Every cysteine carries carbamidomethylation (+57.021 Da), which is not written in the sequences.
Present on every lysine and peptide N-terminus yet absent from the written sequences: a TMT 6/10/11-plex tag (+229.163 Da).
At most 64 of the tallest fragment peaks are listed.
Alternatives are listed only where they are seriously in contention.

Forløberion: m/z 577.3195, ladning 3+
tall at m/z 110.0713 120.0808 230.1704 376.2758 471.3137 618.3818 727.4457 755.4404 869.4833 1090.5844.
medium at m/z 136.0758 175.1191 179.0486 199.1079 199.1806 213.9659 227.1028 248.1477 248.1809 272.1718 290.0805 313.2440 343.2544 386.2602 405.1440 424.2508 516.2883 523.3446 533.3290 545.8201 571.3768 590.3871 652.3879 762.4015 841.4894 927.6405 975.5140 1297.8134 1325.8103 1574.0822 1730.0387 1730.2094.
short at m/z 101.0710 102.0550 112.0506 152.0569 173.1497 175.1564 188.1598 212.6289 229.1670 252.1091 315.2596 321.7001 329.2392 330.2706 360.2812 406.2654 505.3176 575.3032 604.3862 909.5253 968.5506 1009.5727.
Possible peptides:
- LQFHNVKPEC - high
Modified residues: only the fixed ones; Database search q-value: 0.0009; Organism: Homo sapiens; Measured neutral mass: 1728.937 Da; Termini: one end was not made by the enzyme; Order not shown by the fragments: P8-E9
Explained peaks: Imm-Q (101.0710), Imm-E (102.0550), Imm-H (110.0713), Imm-F (120.0808), y1 (179.0486), PE-CO internal (199.1079), PE internal (227.1028), cleaved tag (230.1704), HN internal (252.1091), y2-H2O (290.0805), a1 (315.2596), b1 (343.2544), y3 (405.1440), b2 (471.3137), NVK internal (571.3768), a3 (590.3871), b3 (618.3818), a4 (727.4457), b4 (755.4404), y4 (762.4015), a5 (841.4894), b5 (869.4833), b6 (968.5506), y6 (975.5140), a7 (1297.8134), b7 (1325.8103)

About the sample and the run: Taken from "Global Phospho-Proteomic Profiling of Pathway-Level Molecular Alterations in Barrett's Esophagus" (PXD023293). The specimen is from Homo sapiens. The sample: material: esophageal biopsy; multiplexed: Barrett's esophagus, paired adjacent normal and non-Barrett's control biopsies. For digestion, trypsin was used. Spectra from Q Exactive HF-X. Multiply charged fragments may be listed at their singly charged m/z, since the data were charge-deconvoluted.